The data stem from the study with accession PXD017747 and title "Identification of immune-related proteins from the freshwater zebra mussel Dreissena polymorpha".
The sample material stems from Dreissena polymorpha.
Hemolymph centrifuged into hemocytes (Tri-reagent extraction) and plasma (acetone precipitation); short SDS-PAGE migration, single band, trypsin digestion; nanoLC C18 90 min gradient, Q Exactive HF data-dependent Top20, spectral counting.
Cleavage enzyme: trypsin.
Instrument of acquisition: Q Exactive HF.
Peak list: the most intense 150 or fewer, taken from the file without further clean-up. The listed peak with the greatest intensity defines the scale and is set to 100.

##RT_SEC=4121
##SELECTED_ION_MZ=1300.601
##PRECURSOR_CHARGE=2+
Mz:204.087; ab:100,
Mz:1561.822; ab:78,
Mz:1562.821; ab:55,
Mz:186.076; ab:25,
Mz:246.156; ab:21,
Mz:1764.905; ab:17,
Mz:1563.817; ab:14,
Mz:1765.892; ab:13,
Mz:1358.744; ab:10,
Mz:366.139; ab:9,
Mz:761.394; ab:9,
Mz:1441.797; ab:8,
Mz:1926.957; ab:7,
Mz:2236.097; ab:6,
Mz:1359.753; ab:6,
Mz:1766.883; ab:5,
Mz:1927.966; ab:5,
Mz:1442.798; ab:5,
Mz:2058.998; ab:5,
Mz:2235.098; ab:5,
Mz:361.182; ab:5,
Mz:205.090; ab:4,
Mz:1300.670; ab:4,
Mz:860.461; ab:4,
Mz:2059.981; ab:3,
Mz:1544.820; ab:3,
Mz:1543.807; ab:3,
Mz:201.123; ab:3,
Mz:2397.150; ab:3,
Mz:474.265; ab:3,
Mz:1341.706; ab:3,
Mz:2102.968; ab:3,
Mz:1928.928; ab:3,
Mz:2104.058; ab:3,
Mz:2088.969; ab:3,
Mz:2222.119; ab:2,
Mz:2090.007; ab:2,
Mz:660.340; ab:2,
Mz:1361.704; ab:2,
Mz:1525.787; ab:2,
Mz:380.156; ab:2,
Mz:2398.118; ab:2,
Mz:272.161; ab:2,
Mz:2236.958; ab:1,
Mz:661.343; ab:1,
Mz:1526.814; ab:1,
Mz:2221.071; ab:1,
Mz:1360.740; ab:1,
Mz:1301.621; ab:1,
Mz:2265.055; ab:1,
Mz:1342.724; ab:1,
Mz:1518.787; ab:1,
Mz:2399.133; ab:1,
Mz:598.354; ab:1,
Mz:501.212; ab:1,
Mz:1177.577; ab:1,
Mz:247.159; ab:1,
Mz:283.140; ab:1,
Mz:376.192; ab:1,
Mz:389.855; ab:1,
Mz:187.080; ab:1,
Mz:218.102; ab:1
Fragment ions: 186.076: HexNAc-H2O oxonium | 187.080: HexNAc-H2O oxonium isotope | 201.123: b2 | 204.087: HexNAc oxonium | 205.090: HexNAc oxonium isotope | 246.156: y2 | 247.159: y2 isotope | 272.161: b3 | 361.182: y3 | 366.139: HexHexNAc oxonium | 474.265: y4 | 598.354: b6 | 660.340: y5 | 661.343: y5 isotope | 761.394: y6 | 860.461: y7 | 1358.744: Y0 | 1359.753: Y0 isotope | 1561.822: Y1 | 1562.821: Y1 isotope | 1563.817: Y1 2nd isotope | 1764.905: Y2 | 1926.957: Y3 | 1927.966: Y3 isotope
Likeliest peptide: TVALNVTWIDAR with an N-glycan of about 1241 Da, composition not settled (prob. 90%)
Observed mass: 2599.187 Da